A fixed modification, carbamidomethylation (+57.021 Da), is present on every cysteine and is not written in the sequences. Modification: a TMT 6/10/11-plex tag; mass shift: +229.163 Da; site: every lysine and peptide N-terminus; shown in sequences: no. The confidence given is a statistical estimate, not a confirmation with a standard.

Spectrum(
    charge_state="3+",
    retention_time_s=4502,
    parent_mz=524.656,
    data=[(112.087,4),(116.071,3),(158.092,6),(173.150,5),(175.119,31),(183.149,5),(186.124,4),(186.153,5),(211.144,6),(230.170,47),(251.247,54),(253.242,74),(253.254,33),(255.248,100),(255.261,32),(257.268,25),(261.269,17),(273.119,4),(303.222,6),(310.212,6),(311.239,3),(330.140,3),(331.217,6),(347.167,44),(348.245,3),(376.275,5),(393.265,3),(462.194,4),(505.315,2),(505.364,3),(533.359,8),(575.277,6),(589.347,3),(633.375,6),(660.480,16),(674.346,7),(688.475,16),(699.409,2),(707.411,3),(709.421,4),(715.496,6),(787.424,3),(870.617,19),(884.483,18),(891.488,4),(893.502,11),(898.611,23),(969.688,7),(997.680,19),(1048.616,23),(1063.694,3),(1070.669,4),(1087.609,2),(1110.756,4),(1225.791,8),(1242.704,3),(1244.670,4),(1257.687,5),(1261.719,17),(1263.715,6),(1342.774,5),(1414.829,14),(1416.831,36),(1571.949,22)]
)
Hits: {"TKPIVIDGDR": "99%"}
Chemical formula: C64[13C]8H124N16[15N]2O20; Matched intensity: 38%; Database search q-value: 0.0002; Protein's organism: Cyprinodon variegatus; Neutral mass: 1570.946 Da; Residues the ladder does not order: G8-D9
Fragment assignments:
  175.119 y1
  347.167 y3
  462.194 y4
  575.277 y5
  674.346 y6
  787.424 y7
  884.483 y8
  331.217 b1
  688.475 b2
  393.265 b3++
  898.611 b4
  997.680 b5
  1110.756 b6
  1225.791 b7
  158.092 y1-NH3
  273.119 y2-NH3
  330.140 y3-NH3
  303.222 a1
  660.480 a2
  870.617 a4
  969.688 a5
  1571.949 parent
  310.212 int. PIV
  112.087 immonium R-NH3
  230.170 intact tag

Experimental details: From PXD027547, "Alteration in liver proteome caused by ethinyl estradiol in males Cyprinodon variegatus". Species sampled: Cyprinodon variegatus. Sample conditions: run type: fraction series; material: liver; sex: male; TMT mix: 5 ethinyl estradiol 100 ng/L pools and 5 solvent control (DMSO) pools; time: 7 days exposure. Proteolysis was carried out with trypsin. Data were collected on LTQ Orbitrap Elite.